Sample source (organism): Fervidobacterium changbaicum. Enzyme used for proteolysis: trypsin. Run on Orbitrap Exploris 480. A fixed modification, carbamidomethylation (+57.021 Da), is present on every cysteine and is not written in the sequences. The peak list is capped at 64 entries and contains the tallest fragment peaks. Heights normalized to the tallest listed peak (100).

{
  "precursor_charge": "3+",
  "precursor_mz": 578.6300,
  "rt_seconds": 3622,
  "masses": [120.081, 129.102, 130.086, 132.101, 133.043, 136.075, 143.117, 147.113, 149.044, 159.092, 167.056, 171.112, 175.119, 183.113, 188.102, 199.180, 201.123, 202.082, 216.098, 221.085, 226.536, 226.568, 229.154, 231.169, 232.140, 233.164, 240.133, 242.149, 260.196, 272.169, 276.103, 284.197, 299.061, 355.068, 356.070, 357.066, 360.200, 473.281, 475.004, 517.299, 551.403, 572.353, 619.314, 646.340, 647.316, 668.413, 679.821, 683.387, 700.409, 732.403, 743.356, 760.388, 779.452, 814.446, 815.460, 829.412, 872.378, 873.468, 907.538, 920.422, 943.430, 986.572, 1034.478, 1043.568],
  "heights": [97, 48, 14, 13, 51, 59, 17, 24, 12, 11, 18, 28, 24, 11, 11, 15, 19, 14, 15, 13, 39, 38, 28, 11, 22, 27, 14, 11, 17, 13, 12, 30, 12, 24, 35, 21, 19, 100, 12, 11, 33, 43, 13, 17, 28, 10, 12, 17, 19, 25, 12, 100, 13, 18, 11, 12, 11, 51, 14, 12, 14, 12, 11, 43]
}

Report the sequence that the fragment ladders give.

The precursor appears at m/z 578.6300 with charge 3+; its neutral mass is 1732.868 Da.

Starting from water plus a proton (19.018), the y series reads from the C-terminus:
y1 175.119: +156.101 = R
y2 232.140: +57.021 = G
y3 360.200: +128.060 = Q
y4 473.281: +113.081 = L/I
y5 572.353: +99.072 = V
y6 700.409: +128.056 = Q
y7 814.446: +114.037 = N
Gap from the last y ion to MH+: 919.43 = a stretch of undetermined residues

b ions, from the N-terminus, starting at a proton (1.007):
b? 647.316: +646.309 = a stretch of undetermined residues
b? 760.388: +113.072 = L/I
b? 920.422: +160.034 = C(+57.02)
b? 1034.478: +114.056 = N

Sequence with mass gaps: <gap 646.309>LCNQVLQGR. I and L are not distinguished.

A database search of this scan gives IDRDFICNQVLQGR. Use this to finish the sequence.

- IDRDF: calculated 646.307, observed 646.309
Its calculated mass is 1732.868 Da, and the precursor gives 1732.868.

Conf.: 99%
What each peak is: [(120.081, "imm(F)"), (133.043, "imm(C(cam))"), (175.119, "y1"), (201.123, "a2"), (232.140, "y2"), (360.200, "y3"), (473.281, "y4"), (572.353, "y5"), (619.314, "a5"), (647.316, "b5"), (683.387, "y6-NH3"), (700.409, "y6"), (732.403, "a6"), (743.356, "b12-NH3²⁺"), (760.388, "b6"), (814.446, "y7"), (920.422, "b7"), (1034.478, "b8")]